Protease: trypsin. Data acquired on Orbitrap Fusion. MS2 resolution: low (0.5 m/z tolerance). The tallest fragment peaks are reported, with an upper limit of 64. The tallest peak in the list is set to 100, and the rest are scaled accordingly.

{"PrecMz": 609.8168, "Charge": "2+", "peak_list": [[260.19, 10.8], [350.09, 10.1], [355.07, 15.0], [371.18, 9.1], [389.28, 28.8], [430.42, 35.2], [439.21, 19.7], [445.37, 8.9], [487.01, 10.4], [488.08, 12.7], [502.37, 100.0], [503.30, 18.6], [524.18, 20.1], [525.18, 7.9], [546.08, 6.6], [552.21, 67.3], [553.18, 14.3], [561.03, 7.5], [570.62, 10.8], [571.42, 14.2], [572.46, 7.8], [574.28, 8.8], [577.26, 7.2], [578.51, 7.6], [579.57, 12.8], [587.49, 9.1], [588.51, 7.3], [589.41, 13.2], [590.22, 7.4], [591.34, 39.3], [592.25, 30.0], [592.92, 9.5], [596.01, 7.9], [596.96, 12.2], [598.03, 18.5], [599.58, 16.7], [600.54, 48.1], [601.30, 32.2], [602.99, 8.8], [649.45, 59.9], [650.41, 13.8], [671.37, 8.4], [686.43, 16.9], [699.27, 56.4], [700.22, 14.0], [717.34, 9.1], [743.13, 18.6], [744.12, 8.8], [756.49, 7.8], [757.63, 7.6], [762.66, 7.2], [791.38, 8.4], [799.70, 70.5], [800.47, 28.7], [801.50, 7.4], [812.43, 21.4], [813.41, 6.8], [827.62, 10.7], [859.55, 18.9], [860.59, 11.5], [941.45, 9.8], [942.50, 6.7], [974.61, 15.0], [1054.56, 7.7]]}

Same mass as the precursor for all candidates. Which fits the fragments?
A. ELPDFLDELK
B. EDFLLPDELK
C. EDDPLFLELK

C. Matching the b and y ions to the spectrum gives 2 for A, 6 for B and 11 for C.

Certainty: 99%
Fragment assignments: 260.19 is y2, 389.28 is y3, 430.42 is y7 2+, 439.21 is b4-H2O, 488.08 is y8 2+, 502.37 is y4, 503.30 is y4 iso1, 552.21 is b5-H2O, 553.18 is b5-H2O iso1, 600.54 is precursor-H2O 2+, 649.45 is y5, 650.41 is y5 iso1, 699.27 is b6-H2O, 700.22 is b6-H2O iso1, 717.34 is b6, 812.43 is b7-H2O, 859.55 is y7, 860.59 is y7 iso1, 941.45 is b8-H2O, 942.50 is b8-H2O iso1, 974.61 is y8, 1054.56 is b9-H2O